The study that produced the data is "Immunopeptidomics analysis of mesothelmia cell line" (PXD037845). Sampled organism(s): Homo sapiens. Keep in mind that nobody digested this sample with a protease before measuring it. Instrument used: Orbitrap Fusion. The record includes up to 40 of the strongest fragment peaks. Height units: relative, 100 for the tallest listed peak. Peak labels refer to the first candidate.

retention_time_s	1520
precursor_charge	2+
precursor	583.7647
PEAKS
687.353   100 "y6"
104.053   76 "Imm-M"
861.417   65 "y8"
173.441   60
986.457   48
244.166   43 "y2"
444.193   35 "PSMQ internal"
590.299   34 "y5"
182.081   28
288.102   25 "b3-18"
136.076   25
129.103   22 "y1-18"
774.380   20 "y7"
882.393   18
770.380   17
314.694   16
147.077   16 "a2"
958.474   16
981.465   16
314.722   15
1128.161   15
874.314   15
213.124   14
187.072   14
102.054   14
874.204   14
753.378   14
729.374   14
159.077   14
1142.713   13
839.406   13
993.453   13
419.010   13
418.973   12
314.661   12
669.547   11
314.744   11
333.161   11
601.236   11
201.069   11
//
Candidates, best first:
1. SSMSSPSMQPK: 99%
PTMs: none
Calculated mass: 1165.5107 Da
Precursor error: +3.5 ppm
Intensity explained: 46%
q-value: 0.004
Source protein: Liprin-alpha-1 (PPFIA1, Q13136)
Species: Homo sapiens